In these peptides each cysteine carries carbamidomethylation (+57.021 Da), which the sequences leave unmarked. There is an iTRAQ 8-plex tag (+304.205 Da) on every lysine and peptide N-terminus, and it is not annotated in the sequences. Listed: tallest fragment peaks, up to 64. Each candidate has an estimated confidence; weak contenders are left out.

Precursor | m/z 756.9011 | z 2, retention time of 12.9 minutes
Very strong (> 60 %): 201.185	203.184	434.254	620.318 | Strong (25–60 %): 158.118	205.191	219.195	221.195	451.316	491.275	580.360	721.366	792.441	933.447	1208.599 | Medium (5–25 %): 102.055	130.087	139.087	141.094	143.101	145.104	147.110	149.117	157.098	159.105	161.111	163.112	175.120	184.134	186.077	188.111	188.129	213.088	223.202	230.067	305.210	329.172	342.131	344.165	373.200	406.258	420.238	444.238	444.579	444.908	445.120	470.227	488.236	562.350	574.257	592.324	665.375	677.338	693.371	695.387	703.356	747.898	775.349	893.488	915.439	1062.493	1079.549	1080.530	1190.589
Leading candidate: EGETPDEK
Est. probability: 0.99
Molecular formula: C50[13C]14H105N15[15N]2O24 | Theoretical neutral mass: 1511.7929 Da | Error: -3.5 ppm | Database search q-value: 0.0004 | Precursor neutral mass: 1511.788 Da | Order not fixed by the main ion series: none
Marked peaks:
- 102.06: imm(E)
- 305.21: tag ion
- 342.13: internal PDE
- 406.26: a1
- 434.25: b1
- 451.32: y1
- 491.28: b2
- 562.35: y2-H2O
- 580.36: y2
- 592.32: a3
- 620.32: b3
- 693.37: a4
- 695.39: y3
- 703.36: b4-H2O
- 721.37: b4
- 747.90: prec-H2O++
- 792.44: y4
- 893.49: y5
- 915.44: b6-H2O
- 933.45: b6
- 1062.49: b7
- 1079.55: y7

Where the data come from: Origin (species): Rattus rattus. The sample: material: INS-1E insulinoma cells; strain: INS-1E. Cleavage enzyme: trypsin. The fragmentation method was HCD, and the measurements were made on LTQ Orbitrap Velos.